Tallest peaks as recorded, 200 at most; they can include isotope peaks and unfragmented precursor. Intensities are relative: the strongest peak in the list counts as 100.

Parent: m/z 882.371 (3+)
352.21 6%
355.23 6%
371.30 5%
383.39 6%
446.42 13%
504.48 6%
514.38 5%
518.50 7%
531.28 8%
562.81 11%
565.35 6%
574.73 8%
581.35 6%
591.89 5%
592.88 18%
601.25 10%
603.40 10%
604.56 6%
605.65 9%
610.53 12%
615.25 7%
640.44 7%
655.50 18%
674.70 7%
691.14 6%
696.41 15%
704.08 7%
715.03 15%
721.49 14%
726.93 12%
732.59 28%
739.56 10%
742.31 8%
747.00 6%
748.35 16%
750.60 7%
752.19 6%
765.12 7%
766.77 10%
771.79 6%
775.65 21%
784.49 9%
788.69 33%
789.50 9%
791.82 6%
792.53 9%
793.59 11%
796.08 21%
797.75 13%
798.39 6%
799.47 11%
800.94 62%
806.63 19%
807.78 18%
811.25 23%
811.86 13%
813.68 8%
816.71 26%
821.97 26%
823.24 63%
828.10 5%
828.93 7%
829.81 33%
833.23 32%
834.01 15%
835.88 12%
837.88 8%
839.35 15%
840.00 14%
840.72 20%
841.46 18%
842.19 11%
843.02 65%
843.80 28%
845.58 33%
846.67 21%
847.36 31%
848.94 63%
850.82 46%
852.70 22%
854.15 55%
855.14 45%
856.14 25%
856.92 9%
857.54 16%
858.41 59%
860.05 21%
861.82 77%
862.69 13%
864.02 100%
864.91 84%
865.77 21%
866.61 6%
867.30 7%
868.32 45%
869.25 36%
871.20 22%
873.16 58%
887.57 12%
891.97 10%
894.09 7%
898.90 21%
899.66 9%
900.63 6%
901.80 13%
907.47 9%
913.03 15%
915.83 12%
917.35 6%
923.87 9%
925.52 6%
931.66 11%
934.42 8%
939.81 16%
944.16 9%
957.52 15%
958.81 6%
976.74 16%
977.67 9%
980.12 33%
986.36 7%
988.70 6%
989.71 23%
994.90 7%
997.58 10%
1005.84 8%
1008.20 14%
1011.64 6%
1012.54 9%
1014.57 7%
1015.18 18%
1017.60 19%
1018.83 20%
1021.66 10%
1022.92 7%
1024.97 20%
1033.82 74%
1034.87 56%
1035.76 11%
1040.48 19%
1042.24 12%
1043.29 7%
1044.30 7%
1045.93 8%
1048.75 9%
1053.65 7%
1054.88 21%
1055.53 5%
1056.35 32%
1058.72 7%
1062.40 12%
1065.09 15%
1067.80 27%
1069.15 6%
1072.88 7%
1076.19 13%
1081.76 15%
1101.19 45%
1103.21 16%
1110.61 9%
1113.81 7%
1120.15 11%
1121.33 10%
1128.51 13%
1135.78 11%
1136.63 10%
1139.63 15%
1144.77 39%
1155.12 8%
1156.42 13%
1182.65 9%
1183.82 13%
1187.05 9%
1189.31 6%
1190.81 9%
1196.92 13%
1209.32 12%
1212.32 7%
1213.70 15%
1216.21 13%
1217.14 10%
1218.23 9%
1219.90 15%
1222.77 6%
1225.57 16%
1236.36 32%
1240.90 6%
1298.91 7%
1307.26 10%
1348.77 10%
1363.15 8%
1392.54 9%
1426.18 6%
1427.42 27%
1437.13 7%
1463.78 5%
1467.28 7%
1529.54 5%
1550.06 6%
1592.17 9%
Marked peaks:
352.21	b3
446.42	y4
610.53	y12++
732.59	y14++ or y7
742.31	b14++
854.15	y16++
957.52	b18++
1021.66	b19++
1065.09	b20++
1236.36	b24++
1463.78	y14
Leading candidate: FGM[Oxidation]GSDKAEDQDEGEGDEQSASALR 90%
PTMs: oxidation on M3 | Molecular formula: C104H161N31O48S

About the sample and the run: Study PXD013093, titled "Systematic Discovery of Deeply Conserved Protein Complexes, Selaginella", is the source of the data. The origin of the sample is Selaginella moellendorffii. Sample conditions: run type: fraction series; material: green tissue; extract: native protein extract, size exclusion chromatography; fraction: SEC fraction 06. Digestion was done with trypsin. Acquisition instrument: Orbitrap Fusion Lumos. Fragment m/z values are accurate only to about 0.5.